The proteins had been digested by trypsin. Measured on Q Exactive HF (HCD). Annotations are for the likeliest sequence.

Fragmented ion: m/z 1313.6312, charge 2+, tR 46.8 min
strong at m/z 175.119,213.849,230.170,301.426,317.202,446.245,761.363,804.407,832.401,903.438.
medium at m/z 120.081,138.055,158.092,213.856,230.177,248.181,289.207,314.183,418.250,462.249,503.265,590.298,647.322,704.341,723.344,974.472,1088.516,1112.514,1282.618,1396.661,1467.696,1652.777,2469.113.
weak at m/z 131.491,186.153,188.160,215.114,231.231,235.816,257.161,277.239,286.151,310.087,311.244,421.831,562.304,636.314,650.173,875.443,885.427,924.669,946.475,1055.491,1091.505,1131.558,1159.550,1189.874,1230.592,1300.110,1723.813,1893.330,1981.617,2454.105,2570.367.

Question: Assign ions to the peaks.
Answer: 175.119 = y1 +R, 462.249 = y4 +MGV, 636.314 = y6 +SS, 723.344 = y7 +S, 1055.491 = y11, 1112.514 = y12 +G, 1282.618 = y14 +GL, 1396.661 = y16 +GG, 1467.696 = y17 +A, 1652.777 = y20 +GGA, 1723.813 = y21 +A, 317.202 = b1 +(+229.16)-S, 446.245 = b2 +E, 503.265 = b3 +G, 590.298 = b4 +S, 647.322 = b5 +G, 704.341 = b6 +G, 761.363 = b7 +G, 832.401 = b8 +A, 903.438 = b9 +A, 974.472 = b10 +A, 1088.516 = b12 +GG, 1159.550 = b13 +A, 1230.592 = b14 +A, 158.092 = y1-NH3, 257.161 = y2-NH3, 314.183 = y3-NH3, 885.427 = b9-H2O, 289.207 = a1, 418.250 = a2, 562.304 = a4, 804.407 = a8, 875.443 = a9, 946.475 = a10, 1131.558 = a13, 120.081 = F immonium, 230.170 = whole tag

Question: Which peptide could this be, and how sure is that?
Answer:
1. (+229.16)-SEGSGGGAAAGGAAGGGLGGGFASSSMGVR (0.99)

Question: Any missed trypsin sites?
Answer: Zero missed sites.